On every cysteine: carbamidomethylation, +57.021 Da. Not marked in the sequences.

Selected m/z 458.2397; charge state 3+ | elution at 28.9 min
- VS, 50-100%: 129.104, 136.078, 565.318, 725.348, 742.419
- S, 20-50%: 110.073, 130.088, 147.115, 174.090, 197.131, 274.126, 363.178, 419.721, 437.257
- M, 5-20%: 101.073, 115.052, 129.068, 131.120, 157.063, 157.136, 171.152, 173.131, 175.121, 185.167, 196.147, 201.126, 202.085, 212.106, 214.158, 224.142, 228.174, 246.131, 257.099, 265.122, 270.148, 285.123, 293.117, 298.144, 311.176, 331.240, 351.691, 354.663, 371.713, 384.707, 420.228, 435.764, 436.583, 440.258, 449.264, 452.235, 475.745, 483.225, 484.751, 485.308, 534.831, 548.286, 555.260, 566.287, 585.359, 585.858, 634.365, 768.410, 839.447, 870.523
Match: QLYEASSHPNVK
Confidence: 90%
Mods: none; Molecular formula: C60H93N17O20; Calculated mass: 1371.6783 Da; Error: +13.8 ppm; Bonds covered: 5 of 11; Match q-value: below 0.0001; Order not fixed by the main ion series: Q1-L2, S6-V11
Ions assigned: 129.104: y1-H2O, 136.078: immonium Y, 147.115: y1, 130.088: y1-NH3, 110.073: immonium H, 420.228: y8 2+, 475.745: y9-H2O 2+, 452.235: prec-H2O 3+, 228.174: y2-H2O, 214.158: a2, 839.447: y8, 440.258: y4-NH3, 566.287: y10 2+, 768.410: y7, 384.707: y7 2+, 101.073: a1, 484.751: y9 2+, 224.142: b2-H2O, 311.176: int. PNV, 555.260: b10-H2O 2+

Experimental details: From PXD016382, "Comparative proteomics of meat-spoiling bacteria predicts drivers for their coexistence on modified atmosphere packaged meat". Proteolytic enzyme: trypsin. Precursors were fragmented using HCD; instrument: Q Exactive HF-X.